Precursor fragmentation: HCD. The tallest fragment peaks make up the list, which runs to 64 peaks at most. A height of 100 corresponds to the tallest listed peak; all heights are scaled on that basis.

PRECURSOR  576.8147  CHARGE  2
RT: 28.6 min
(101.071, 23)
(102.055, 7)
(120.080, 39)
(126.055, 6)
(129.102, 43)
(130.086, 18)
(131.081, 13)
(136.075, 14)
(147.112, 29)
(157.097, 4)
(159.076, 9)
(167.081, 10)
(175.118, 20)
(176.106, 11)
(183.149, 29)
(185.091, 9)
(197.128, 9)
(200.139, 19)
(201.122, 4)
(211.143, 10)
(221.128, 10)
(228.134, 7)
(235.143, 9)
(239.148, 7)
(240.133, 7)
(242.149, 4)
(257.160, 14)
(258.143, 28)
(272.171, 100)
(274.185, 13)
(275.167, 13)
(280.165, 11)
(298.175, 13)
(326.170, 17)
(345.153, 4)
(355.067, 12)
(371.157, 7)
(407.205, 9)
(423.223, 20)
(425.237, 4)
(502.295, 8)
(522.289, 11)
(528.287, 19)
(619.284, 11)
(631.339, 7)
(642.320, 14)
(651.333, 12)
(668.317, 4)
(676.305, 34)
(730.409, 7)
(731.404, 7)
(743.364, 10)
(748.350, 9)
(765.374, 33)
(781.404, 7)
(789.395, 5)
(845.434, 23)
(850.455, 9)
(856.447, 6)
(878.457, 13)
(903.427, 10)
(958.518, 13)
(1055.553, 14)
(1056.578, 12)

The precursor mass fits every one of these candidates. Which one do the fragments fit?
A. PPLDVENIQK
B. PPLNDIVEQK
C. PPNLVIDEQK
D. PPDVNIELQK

A, that is, PPLDVENIQK. Match counts for b and y ions: 13 for A, 9 for B, 7 for C and 7 for D.

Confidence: 0.99
Annotated peaks:
- 129.102: y1-H2O
- 765.374: b7
- 147.112: y1
- 258.143: y2-NH3
- 845.434: y7
- 101.071: imm(Q)
- 423.223: b4
- 528.287: y9++
- 130.086: y1-NH3
- 326.170: internal-PLD
- 257.160: y2-H2O
- 958.518: y8
- 878.457: b8
- 275.167: y2
- 651.333: b6
- 522.289: b5
- 748.350: b7-NH3
- 502.295: y4
- 102.055: imm(E)
- 631.339: y5
- 730.409: y6
- 425.237: internal-PLDV
Apparently also in the isolation window: PSLLTPTGDPR (2+), giving y1 175.118, b2 185.091, y2 272.171, b3 298.175, y6 642.320, y7 743.364, y8 856.447